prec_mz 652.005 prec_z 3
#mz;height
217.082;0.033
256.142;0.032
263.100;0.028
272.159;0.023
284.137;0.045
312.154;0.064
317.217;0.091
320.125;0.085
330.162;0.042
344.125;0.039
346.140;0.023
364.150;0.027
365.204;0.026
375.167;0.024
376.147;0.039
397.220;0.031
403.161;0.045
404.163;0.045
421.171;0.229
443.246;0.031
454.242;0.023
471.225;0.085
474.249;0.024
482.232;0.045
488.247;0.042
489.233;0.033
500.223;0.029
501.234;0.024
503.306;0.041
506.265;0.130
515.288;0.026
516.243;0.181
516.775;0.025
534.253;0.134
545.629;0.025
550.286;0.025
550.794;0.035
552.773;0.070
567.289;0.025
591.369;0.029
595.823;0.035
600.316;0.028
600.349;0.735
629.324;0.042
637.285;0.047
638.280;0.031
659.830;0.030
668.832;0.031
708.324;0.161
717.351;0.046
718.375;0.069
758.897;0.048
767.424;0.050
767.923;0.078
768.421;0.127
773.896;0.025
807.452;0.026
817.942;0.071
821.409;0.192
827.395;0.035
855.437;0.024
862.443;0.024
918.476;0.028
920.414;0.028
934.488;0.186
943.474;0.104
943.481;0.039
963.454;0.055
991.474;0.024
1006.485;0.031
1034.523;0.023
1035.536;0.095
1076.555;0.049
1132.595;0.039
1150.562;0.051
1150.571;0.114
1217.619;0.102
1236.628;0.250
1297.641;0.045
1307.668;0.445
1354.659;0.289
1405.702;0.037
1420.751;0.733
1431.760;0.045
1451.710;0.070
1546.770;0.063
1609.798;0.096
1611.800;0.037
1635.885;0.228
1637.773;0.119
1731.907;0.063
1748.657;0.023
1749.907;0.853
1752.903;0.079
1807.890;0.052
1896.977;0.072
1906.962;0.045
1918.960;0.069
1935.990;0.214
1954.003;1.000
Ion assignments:
1954.003 prec
1749.907 y15
600.349 y5
1420.751 y12
1307.668 y11
1354.659 b12
1236.628 y10
421.171 b4
516.243 b5-H2O
534.253 b5
506.265 b9++
768.421 y13++ iso2
1637.773 b14
943.474 y8
1609.798 a14
317.217 y3
320.125 b3
767.923 y13++ iso1
1896.977 y16
817.942 y14++
1451.710 b13
718.375 b7
1731.907 y15-H2O
1807.890 b16
767.424 y13++
758.897 y13-NH3++
717.351 b13-H2O++
403.161 b4-H2O
284.137 int(PW)
629.324 b6-H2O
344.125 int(PMD)
217.082 int(DT)
256.142 int(PW-CO)
443.246 int(DTLL)
668.832 b12-H2O++
397.220 int(PWL)
263.100 int(FD)
364.150 int(FDT)
365.204 int(AHR)
550.286 y9++
545.629 y14+++
855.437 b8
346.140 int(FDT-H2O)
454.242 int(PWLG)
Top candidate: GFDTLLAHRPMDPWLGK
Confidence: firm, 99%
Explained intensity: 68% | Bond coverage: 13 of 16 | Organism: Caulobacter vibrioides | Measured neutral mass: 1952.993 Da

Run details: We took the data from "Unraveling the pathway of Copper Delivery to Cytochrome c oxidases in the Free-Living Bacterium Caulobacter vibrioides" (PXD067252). The sample analysed here came from Caulobacter vibrioides NA1000. Sample details: strain: NA1000; material: whole cells. Protein digestion was performed with trypsin. MS used: timsTOF Pro.